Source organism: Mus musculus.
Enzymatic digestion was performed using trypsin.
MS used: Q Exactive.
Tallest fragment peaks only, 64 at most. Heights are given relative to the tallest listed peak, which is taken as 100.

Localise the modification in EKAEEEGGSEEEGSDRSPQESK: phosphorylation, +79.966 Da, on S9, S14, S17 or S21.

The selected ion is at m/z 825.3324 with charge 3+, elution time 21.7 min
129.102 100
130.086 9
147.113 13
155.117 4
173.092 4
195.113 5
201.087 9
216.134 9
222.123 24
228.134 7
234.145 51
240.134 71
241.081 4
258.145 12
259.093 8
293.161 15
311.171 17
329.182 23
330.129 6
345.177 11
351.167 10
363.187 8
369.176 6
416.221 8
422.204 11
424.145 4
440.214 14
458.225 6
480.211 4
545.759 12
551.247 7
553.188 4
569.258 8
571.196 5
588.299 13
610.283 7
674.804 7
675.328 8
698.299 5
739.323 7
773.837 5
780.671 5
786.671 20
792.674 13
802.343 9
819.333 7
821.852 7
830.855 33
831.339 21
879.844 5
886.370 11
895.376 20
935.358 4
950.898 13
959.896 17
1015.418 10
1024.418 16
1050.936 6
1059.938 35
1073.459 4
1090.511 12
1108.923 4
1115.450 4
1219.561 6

The modification must be on S9, not on S14, to fit y10²⁺ at 545.759, y11²⁺ at 610.283 and y10 at 1090.511. Agreement with y7²⁺ at 416.221, y10²⁺ at 545.759 and y10 at 1090.511 is found for S9 but not for S17. Take y2 at 234.145, y5 at 588.299 and y10 at 1090.511: this evidence fits S9 and not S21. EKAEEEGGS(ph)EEEGSDRSPQESK, modified at S9.

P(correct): 0.99
Annotated peaks:
129.10	y1-H2O
130.09	y1-NH3
147.11	y1
173.09	y3-H2O²⁺
201.09	internal AE
216.13	y2-H2O
234.15	y2
240.13	b2-H2O
241.08	internal EE-H2O
258.15	b2
259.09	internal EE
311.17	b3-H2O
329.18	b3
330.13	internal AEE
345.18	y3-H2O
363.19	y3
416.22	y7²⁺
440.21	b4-H2O
458.23	b4
545.76	y10²⁺
569.26	b5-H2O
588.30	y5
610.28	y11²⁺
674.80	y12²⁺
675.33	y6
698.30	b6-H2O
739.32	y13²⁺
773.84	y14-H3PO4²⁺
792.67	p-H3PO4³⁺
802.34	y15-H3PO4²⁺
819.33	p-H2O³⁺
830.86	y16-H3PO4²⁺
879.84	y16²⁺
895.38	y17-H3PO4²⁺
935.36	y17-H2O²⁺
959.90	y18-H3PO4²⁺
1024.42	y19-H3PO4²⁺
1059.94	y20-H3PO4²⁺
1090.51	y10
1108.92	y20²⁺
1115.45	b21-H3PO4²⁺
1219.56	y11